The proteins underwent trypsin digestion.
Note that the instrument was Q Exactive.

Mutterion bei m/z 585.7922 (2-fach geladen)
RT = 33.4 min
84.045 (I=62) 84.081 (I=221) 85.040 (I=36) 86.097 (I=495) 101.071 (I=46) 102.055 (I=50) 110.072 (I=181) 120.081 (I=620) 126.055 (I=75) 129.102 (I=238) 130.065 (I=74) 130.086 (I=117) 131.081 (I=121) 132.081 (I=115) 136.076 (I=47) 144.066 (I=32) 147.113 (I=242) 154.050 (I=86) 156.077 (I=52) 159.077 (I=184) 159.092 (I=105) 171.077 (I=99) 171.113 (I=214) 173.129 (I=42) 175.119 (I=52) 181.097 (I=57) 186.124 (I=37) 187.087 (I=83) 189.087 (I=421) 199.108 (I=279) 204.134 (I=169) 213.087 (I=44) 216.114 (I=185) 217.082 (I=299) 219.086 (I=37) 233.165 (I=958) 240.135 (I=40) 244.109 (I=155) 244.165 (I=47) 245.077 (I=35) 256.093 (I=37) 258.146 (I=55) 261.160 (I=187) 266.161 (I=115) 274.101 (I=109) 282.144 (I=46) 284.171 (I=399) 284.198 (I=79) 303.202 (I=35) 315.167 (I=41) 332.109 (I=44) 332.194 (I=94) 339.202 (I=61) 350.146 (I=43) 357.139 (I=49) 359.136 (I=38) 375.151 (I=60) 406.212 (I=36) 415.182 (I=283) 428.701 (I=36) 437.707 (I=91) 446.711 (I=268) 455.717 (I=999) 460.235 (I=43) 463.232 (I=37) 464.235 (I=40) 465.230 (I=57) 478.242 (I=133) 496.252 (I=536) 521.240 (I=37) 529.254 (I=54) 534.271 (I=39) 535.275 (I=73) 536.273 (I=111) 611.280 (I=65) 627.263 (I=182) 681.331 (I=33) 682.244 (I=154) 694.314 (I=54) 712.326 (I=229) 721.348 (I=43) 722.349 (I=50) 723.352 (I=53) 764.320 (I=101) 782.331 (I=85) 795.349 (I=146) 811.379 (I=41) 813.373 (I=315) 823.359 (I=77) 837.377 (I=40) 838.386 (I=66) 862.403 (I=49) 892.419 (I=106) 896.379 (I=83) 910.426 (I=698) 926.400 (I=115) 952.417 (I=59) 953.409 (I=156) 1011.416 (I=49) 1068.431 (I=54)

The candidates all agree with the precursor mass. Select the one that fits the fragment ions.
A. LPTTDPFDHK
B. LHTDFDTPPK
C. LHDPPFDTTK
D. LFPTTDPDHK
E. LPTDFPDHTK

D, LFPTTDPDHK. The matched b and y ions number 3 for A, 3 for B, 4 for C, 10 for D and 2 for E.

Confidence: 0.99
Peak labels: Imm-K-NH3 at 84.081, Imm-L/I at 86.097, Imm-H at 110.072, Imm-F at 120.081, y(1)-H2O at 129.102, y(1)-NH3 at 130.086, y(1) at 147.113, int PT-CO at 171.113, int PT-H2O at 181.097, int TD-CO at 189.087, int PT at 199.108, int DP at 213.087, int TD at 217.082, a(2) at 233.165, b(2) at 261.160, y(2)-H2O at 266.161, y(2) at 284.171, int PDH at 350.146, int PTTD at 415.182, y(8)-H2O++ at 446.711, y(8)++ at 455.717, y(4)-H2O at 478.242, y(4) at 496.252, y(9)++ at 529.254, y(5) at 611.280, int PTTDPD at 627.263, y(6)-H2O at 694.314, y(6) at 712.326, y(7) at 813.373, y(8)-H2O at 892.419, y(8) at 910.426